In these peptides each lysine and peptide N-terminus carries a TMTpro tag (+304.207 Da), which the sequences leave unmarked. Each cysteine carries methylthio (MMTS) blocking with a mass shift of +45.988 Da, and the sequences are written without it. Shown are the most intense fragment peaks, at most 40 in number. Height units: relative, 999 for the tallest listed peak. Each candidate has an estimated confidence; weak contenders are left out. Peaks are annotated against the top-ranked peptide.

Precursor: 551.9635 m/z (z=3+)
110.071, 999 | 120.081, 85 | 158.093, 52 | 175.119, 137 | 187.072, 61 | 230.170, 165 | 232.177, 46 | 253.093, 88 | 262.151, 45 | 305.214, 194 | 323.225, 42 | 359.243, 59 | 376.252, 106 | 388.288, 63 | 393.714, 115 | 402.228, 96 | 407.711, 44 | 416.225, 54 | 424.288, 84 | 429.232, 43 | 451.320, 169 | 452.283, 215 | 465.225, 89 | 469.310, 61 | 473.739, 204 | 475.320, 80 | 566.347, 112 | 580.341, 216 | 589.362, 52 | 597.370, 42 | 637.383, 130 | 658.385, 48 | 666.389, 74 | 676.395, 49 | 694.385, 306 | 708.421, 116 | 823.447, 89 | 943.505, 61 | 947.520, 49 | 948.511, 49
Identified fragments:
- y1, 451.32
- y2, 566.35
- y3, 637.38
- y4, 708.42
- y5, 823.45
- b1, 452.28
- b2, 580.34
- b3, 694.39
- b4++, 416.23
- b5++, 473.74
- b4-NH3++, 407.71
- b5-NH3++, 465.23
- a1, 424.29
- a3, 666.39
- int. DA, 187.07
- int. HD, 253.09
- Imm-H, 110.07
- Imm-F, 120.08
- tag ion, 305.21
First choice: FQNHDAADK [0.99]
PTMs: only the fixed ones
Monoisotopic mass: 1652.8768 Da
Share of listed intensity explained: 70%
Source protein: Heterogeneous nuclear ribonucleoprotein A0 (HNRNPA0, Q13151)
Location: 146-154
Protein's organism: Homo sapiens
Observed mass: 1652.869 Da
Peptide ends: one end was not made by the enzyme
Residues whose order the peaks leave open: none

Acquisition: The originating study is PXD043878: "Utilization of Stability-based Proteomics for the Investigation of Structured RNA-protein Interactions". The specimen is from Homo sapiens. Sample details: strain: LNCaP; material: nuclear lysate. Proteolysis was carried out with trypsin. The mass spectrometer used was Orbitrap Exploris 480, with HCD as the fragmentation method.